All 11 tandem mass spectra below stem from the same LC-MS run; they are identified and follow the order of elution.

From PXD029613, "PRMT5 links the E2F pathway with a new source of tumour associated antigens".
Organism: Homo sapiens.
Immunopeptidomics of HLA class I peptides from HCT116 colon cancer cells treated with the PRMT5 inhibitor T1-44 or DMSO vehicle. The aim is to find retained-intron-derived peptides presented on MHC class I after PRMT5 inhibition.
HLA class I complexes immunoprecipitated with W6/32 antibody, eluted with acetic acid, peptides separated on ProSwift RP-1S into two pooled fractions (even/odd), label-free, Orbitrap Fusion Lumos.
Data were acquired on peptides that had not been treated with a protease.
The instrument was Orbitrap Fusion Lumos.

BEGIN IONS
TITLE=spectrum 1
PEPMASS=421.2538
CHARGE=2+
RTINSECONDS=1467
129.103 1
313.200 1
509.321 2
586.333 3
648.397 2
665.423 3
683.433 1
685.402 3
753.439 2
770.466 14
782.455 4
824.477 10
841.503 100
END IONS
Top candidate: RVGPVRSA
Certainty: 90%
Runners-up: none
Theoretical neutral mass: 840.4930 Da
Cleavages seen: 5 of 7
Matched peaks:
| m/z | ion |
|---|---|
| 313.200 | b3+ |
| 509.321 | b5+ |
| 586.333 | y6+ |
| 648.397 | b6-NH3+ |
| 665.423 | b6+ |
| 685.402 | y7+ |
| 841.503 | prec+ |

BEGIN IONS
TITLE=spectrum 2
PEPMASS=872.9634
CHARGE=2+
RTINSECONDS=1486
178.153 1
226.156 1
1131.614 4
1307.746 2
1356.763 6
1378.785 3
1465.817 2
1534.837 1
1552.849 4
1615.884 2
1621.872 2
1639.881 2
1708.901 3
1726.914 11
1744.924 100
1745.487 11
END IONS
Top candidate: EGTTPKPKRAAVAASSSS
Certainty: 90%
Runners-up: none
Theoretical neutral mass: 1743.9115 Da
Cleavages seen: 8 of 17
Matched peaks:
| m/z | ion |
|---|---|
| 1131.614 | y12+ |
| 1307.746 | b13+ |
| 1356.763 | y14+ |
| 1378.785 | b14+ |
| 1465.817 | b15+ |
| 1534.837 | b16-H2O+ |
| 1552.849 | b16+ |
| 1615.884 | y17+ |
| 1621.872 | b17-H2O+ |
| 1639.881 | b17+ |
| 1744.924 | prec+ |

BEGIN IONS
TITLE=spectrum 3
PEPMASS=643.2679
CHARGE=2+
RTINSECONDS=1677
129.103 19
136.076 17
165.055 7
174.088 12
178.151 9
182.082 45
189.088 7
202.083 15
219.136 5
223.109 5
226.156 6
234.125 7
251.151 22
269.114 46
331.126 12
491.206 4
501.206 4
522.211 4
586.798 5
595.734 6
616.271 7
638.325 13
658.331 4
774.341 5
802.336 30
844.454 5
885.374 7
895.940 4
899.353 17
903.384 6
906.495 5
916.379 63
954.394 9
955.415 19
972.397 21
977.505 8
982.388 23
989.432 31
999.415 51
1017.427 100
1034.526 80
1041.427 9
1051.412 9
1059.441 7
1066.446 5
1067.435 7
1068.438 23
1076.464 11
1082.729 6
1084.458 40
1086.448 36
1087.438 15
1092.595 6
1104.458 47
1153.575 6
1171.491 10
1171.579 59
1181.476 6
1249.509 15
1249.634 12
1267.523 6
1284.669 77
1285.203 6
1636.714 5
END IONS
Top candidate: NSEERGENTSY
Certainty: 99%
Runners-up: none
Theoretical neutral mass: 1284.5218 Da
Cleavages seen: 8 of 10
Matched peaks:
| m/z | ion |
|---|---|
| 136.076 | immonium Y |
| 174.088 | a2+ |
| 182.082 | y1+ |
| 189.088 | int. TS |
| 202.083 | b2+ |
| 269.114 | y2+ |
| 331.126 | b3+ |
| 616.271 | b5+ |
| 774.341 | a7+ |
| 802.336 | b7+ |
| 899.353 | b8-NH3+ |
| 916.379 | b8+ |
| 955.415 | y8+ |
| 989.432 | a9+ |
| 999.415 | b9-H2O+ |
| 1017.427 | b9+ |
| 1066.446 | y9-H2O+ |
| 1067.435 | y9-NH3+ |
| 1076.464 | a10+ |
| 1084.458 | y9+ |
| 1086.448 | b10-H2O+ |
| 1087.438 | b10-NH3+ |
| 1104.458 | b10+ |
| 1171.491 | y10+ |

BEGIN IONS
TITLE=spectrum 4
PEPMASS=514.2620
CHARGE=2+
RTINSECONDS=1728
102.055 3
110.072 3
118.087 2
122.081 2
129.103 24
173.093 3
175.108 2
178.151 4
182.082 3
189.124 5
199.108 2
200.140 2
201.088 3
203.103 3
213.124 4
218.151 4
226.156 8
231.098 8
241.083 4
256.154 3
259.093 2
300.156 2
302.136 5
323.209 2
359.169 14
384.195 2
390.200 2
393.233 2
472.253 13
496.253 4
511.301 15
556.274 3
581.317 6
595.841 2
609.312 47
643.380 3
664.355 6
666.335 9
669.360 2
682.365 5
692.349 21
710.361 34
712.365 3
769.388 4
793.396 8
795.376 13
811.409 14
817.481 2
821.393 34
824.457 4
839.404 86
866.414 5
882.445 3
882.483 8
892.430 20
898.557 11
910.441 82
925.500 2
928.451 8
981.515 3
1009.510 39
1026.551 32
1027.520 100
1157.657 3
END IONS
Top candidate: RSDIHTEAV
Certainty: 99%
Runners-up: none
Theoretical neutral mass: 1026.5094 Da
Cleavages seen: 6 of 8
Matched peaks:
| m/z | ion |
|---|---|
| 102.055 | immonium E |
| 110.072 | immonium H |
| 118.087 | y1+ |
| 173.093 | int. EA-CO |
| 189.124 | y2+ |
| 201.088 | int. EA |
| 203.103 | int. TE-CO |
| 231.098 | int. TE |
| 300.156 | y3-H2O+ |
| 302.136 | int. TEA |
| 359.169 | b3+ |
| 472.253 | b4+ |
| 556.274 | y5+ |
| 581.317 | a5+ |
| 609.312 | b5+ |
| 669.360 | y6+ |
| 682.365 | a6+ |
| 692.349 | b6-H2O+ |
| 710.361 | b6+ |
| 811.409 | a7+ |
| 821.393 | b7-H2O+ |
| 839.404 | b7+ |
| 882.445 | a8+ |
| 892.430 | b8-H2O+ |
| 910.441 | b8+ |
| 1027.520 | prec+ |

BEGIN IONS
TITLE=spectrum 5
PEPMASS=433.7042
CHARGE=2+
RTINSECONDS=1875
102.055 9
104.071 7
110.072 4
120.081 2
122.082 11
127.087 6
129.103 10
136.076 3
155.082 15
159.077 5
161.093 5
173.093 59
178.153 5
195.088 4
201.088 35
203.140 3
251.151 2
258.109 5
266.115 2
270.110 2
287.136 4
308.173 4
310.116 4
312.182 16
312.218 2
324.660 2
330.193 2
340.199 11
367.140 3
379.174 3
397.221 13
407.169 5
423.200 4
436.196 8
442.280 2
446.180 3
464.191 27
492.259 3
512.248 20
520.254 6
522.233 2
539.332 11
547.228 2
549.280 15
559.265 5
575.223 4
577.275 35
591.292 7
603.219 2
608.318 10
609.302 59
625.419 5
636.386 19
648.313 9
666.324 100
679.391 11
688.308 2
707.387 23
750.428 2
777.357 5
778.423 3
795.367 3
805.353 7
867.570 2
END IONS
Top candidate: AEGPDGHLA
Certainty: 99%
Runners-up: none
Theoretical neutral mass: 865.3930 Da
Cleavages seen: 8 of 8
Matched peaks:
| m/z | ion |
|---|---|
| 102.055 | immonium E |
| 110.072 | immonium H |
| 127.087 | int. GP-CO |
| 155.082 | int. GP |
| 173.093 | a2+ |
| 195.088 | int. GH |
| 201.088 | b2+ |
| 203.140 | y2+ |
| 251.151 | int. HL |
| 258.109 | b3+ |
| 270.110 | int. GPD |
| 308.173 | int. GHL |
| 310.116 | int. DGH |
| 324.660 | y7-H2O++ |
| 340.199 | y3+ |
| 397.221 | y4+ |
| 407.169 | int. PDGH |
| 423.200 | int. DGHL |
| 512.248 | y5+ |
| 520.254 | int. PDGHL |
| 591.292 | y6-H2O+ |
| 609.302 | y6+ |
| 648.313 | y7-H2O+ |
| 666.324 | y7+ |
| 777.357 | b8+ |
| 795.367 | y8+ |

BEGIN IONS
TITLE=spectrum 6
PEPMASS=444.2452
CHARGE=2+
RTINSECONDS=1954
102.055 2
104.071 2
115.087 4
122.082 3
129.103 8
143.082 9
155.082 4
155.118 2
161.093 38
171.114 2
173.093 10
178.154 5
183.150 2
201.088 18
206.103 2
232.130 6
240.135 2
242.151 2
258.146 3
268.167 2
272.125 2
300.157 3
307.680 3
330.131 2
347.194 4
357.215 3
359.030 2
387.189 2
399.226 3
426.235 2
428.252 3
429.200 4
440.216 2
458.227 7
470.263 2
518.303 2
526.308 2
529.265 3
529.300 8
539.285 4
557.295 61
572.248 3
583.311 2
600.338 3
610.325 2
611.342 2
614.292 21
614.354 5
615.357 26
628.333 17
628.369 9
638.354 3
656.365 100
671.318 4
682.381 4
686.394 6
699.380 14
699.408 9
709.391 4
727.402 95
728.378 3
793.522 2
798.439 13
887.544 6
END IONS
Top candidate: KEEAVVAAA
Certainty: 99%
Runners-up: none
Theoretical neutral mass: 886.4760 Da
Cleavages seen: 7 of 8
Matched peaks:
| m/z | ion |
|---|---|
| 102.055 | immonium E |
| 143.082 | y2-H2O+ |
| 161.093 | y2+ |
| 171.114 | int. AV |
| 173.093 | int. EA-CO |
| 201.088 | int. EA |
| 232.130 | y3+ |
| 240.135 | b2-H2O+ |
| 242.151 | int. VAA |
| 258.146 | b2+ |
| 300.157 | int. EAV |
| 330.131 | int. EEA |
| 387.189 | b3+ |
| 399.226 | int. EAVV |
| 429.200 | int. EEAV |
| 440.216 | b4-H2O+ |
| 458.227 | b4+ |
| 529.300 | a5+ |
| 539.285 | b5-H2O+ |
| 557.295 | b5+ |
| 628.369 | a6+ |
| 638.354 | b6-H2O+ |
| 656.365 | b6+ |
| 699.408 | a7+ |
| 709.391 | b7-H2O+ |
| 727.402 | b7+ |
| 798.439 | b8+ |

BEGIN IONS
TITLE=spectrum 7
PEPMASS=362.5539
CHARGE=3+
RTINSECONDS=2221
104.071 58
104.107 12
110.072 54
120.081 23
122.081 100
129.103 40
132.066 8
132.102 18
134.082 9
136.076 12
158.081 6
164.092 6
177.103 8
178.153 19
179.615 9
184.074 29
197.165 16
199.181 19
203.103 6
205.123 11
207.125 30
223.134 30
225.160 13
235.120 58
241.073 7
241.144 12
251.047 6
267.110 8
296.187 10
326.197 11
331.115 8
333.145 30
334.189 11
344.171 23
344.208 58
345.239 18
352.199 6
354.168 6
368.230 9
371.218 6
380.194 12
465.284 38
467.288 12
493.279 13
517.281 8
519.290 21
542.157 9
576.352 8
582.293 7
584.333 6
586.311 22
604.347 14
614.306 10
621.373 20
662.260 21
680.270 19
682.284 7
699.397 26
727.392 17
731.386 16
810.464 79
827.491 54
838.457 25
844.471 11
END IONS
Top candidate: KLIEHPHVL
Certainty: 99%
Runners-up: none
Theoretical neutral mass: 1084.6393 Da
Cleavages seen: 5 of 8
Matched peaks:
| m/z | ion |
|---|---|
| 110.072 | immonium H |
| 132.102 | y1+ |
| 225.160 | b2-NH3+ |
| 368.230 | y3+ |
| 465.284 | y4+ |
| 467.288 | b4-NH3+ |
| 604.347 | b5-NH3+ |
| 621.373 | b5+ |
| 731.386 | y6+ |
| 838.457 | b7-NH3+ |
| 844.471 | y7+ |

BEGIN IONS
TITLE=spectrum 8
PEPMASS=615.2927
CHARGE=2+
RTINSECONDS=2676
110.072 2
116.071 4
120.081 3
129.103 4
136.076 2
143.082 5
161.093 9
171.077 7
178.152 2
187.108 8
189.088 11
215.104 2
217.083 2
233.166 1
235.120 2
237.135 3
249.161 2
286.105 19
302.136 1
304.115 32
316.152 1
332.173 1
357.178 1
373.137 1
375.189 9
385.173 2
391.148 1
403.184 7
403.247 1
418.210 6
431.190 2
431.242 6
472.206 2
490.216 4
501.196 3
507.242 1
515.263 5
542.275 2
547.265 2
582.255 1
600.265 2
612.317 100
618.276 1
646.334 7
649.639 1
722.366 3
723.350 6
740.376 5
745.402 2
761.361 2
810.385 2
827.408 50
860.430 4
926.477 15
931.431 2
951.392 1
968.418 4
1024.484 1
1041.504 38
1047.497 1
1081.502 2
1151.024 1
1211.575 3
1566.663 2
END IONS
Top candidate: STDVSQPPHVY
Certainty: 99%
Runners-up: none
Theoretical neutral mass: 1228.5724 Da
Cleavages seen: 7 of 10
Matched peaks:
| m/z | ion |
|---|---|
| 110.072 | immonium H |
| 136.076 | immonium Y |
| 161.093 | a2+ |
| 171.077 | b2-H2O+ |
| 187.108 | int. VS |
| 189.088 | b2+ |
| 215.104 | int. DV |
| 217.083 | int. TD |
| 235.120 | int. PH |
| 237.135 | int. HV |
| 286.105 | b3-H2O+ |
| 302.136 | int. DVS |
| 304.115 | b3+ |
| 316.152 | int. TDV |
| 332.173 | int. PPH |
| 375.189 | a4+ |
| 385.173 | b4-H2O+ |
| 403.184 | b4+ |
| 418.210 | y3+ |
| 431.242 | int. PPHV |
| 472.206 | b5-H2O+ |
| 490.216 | b5+ |
| 515.263 | y4+ |
| 600.265 | b6-H2O+ |
| 612.317 | y5+ |
| 618.276 | b6+ |
| 723.350 | y6-NH3+ |
| 740.376 | y6+ |
| 810.385 | y7-NH3+ |
| 827.408 | y7+ |
| 926.477 | y8+ |
| 931.431 | b9-H2O+ |
| 1024.484 | y9-NH3+ |
| 1041.504 | y9+ |

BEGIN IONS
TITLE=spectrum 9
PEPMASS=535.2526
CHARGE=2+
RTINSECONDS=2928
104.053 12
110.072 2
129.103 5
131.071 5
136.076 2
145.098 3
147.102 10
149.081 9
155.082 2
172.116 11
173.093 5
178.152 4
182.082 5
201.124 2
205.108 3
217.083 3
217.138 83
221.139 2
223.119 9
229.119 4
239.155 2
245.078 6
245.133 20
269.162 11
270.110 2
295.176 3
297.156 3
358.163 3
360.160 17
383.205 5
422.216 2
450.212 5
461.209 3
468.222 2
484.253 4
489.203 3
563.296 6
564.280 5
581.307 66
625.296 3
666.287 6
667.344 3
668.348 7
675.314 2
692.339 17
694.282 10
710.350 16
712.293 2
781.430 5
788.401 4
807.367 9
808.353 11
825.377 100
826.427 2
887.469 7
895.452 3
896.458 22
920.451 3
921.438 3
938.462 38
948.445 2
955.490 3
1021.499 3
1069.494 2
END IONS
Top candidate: MLDEPTNHL
Certainty: 99%
Runners-up: none
Theoretical neutral mass: 1068.4910 Da
Cleavages seen: 7 of 8
Matched peaks:
| m/z | ion |
|---|---|
| 104.053 | immonium M |
| 110.072 | immonium H |
| 201.124 | int. LD-CO |
| 217.083 | int. DE-CO |
| 217.138 | a2+ |
| 229.119 | int. LD |
| 245.078 | int. DE |
| 245.133 | b2+ |
| 269.162 | y2+ |
| 358.163 | int. LDE |
| 360.160 | b3+ |
| 383.205 | y3+ |
| 450.212 | int. PTNH |
| 461.209 | a4+ |
| 484.253 | y4+ |
| 489.203 | b4+ |
| 563.296 | y5-H2O+ |
| 564.280 | y5-NH3+ |
| 581.307 | y5+ |
| 692.339 | y6-H2O+ |
| 710.350 | y6+ |
| 807.367 | y7-H2O+ |
| 808.353 | y7-NH3+ |
| 825.377 | y7+ |
| 920.451 | y8-H2O+ |
| 921.438 | y8-NH3+ |
| 938.462 | y8+ |

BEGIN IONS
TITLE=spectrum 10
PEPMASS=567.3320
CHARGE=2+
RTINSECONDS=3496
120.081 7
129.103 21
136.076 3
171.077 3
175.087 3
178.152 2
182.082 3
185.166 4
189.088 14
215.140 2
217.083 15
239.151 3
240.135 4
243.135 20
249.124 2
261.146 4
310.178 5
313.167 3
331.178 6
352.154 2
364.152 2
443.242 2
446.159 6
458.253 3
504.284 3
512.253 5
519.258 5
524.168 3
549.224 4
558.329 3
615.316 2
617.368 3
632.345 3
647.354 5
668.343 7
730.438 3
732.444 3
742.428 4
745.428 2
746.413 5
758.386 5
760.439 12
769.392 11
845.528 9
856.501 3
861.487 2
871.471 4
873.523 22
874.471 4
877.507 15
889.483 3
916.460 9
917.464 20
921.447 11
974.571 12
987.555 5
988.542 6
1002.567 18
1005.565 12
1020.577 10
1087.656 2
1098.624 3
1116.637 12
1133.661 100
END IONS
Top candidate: KQFDKILEL
Certainty: 99%
Runners-up: none
Theoretical neutral mass: 1132.6492 Da
Cleavages seen: 8 of 8
Matched peaks:
| m/z | ion |
|---|---|
| 120.081 | immonium F |
| 239.151 | b2-H2O+ |
| 240.135 | b2-NH3+ |
| 243.135 | y2-H2O+ |
| 261.146 | y2+ |
| 504.284 | int. FDKI |
| 519.258 | b4+ |
| 558.329 | prec-H2O++ |
| 647.354 | b5+ |
| 730.438 | y6+ |
| 732.444 | a6+ |
| 742.428 | b6-H2O+ |
| 760.439 | b6+ |
| 845.528 | a7+ |
| 856.501 | b7-NH3+ |
| 873.523 | b7+ |
| 877.507 | y7+ |
| 974.571 | a8+ |
| 987.555 | y8-H2O+ |
| 988.542 | y8-NH3+ |
| 1002.567 | b8+ |
| 1005.565 | y8+ |
| 1133.661 | prec+ |

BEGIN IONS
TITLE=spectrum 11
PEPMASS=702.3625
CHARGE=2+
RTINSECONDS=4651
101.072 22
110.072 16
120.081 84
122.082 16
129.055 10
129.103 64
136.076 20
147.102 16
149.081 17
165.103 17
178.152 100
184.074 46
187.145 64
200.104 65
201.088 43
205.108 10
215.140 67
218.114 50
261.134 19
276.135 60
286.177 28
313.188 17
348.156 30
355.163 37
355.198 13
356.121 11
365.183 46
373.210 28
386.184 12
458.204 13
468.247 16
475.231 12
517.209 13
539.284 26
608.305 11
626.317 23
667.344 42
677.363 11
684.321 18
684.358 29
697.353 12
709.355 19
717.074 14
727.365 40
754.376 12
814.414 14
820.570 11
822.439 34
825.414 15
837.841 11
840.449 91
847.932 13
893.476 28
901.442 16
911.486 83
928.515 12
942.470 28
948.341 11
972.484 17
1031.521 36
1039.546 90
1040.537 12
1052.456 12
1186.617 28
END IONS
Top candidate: TLASPEQLAQFQA
Certainty: 99%
Runners-up: none
Theoretical neutral mass: 1402.7092 Da
Cleavages seen: 8 of 12
Matched peaks:
| m/z | ion |
|---|---|
| 101.072 | immonium Q |
| 120.081 | immonium F |
| 187.145 | a2+ |
| 200.104 | y2-H2O+ |
| 201.088 | y2-NH3+ |
| 215.140 | b2+ |
| 218.114 | y2+ |
| 276.135 | int. QF |
| 286.177 | b3+ |
| 313.188 | int. QLA |
| 348.156 | y3-NH3+ |
| 355.163 | int. PEQ |
| 355.198 | b4-H2O+ |
| 365.183 | y3+ |
| 373.210 | b4+ |
| 468.247 | int. PEQL |
| 475.231 | y4-H2O+ |
| 539.284 | int. PEQLA |
| 667.344 | int. PEQLAQ |
| 677.363 | y6+ |
| 709.355 | b7-H2O+ |
| 727.365 | b7+ |
| 822.439 | b8-H2O+ |
| 840.449 | b8+ |
| 893.476 | b9-H2O+ |
| 911.486 | b9+ |
| 1031.521 | y9+ |
| 1039.546 | b10+ |
| 1186.617 | b11+ |